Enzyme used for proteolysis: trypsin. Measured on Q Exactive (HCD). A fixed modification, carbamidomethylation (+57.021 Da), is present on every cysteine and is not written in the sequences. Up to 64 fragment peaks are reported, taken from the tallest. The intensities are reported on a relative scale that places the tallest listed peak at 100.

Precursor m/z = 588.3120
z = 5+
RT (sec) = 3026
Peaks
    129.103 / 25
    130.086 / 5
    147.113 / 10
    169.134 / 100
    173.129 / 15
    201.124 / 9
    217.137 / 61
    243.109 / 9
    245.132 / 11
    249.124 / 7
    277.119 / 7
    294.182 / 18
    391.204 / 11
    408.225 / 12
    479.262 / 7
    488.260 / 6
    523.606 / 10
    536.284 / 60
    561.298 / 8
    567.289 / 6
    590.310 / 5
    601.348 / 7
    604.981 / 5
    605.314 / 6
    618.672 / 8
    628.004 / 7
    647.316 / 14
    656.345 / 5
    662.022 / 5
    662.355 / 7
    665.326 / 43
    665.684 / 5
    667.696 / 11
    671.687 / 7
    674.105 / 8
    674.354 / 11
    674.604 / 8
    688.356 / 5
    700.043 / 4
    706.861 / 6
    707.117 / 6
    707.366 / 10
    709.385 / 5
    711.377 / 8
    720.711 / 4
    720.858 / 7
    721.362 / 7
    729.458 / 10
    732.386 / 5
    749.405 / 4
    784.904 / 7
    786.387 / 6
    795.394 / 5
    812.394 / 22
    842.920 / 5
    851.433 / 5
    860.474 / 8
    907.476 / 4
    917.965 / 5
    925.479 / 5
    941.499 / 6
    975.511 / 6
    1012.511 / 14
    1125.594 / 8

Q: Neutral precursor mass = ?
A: Mass (neutral) 2936.524 Da, computed as (m/z − 1.00728) × 5.

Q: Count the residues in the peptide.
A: Its length is 25 residues.

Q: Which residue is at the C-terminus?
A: That is lysine (K).

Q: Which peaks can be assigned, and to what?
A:
y(1)-H2O+	129.103
y(1)-NH3+	130.086
y(1)+	147.113
int IS-CO	173.129
int IS	201.124
a(2)+	217.137
int GAN	243.109
b(2)+	245.132
int FE-CO	249.124
int FE	277.119
y(2)+	294.182
y(3)+	408.225
y(4)+	479.262
int SFRP	488.260
y(5)+	536.284
b(15)+++	604.981
b(15)+++ isotope	605.314
y(6)-H2O+	647.316
int PIKMDA	656.345
y(6)+	665.326
b(17)+++	671.687
b(18)+++	709.385
b(6)+	732.386
y(7)+	812.394
b(14)++	842.920
y(15)-NH3++	851.433
y(8)-H2O+	907.476
y(8)+	925.479
y(9)+	1012.511
y(10)+	1125.594

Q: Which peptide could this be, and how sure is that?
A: LMSFRPIKMDAQEHKISLFEGANFK (99%)

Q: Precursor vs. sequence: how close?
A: Theoretical m/z 588.3081; mass error +6.6 ppm.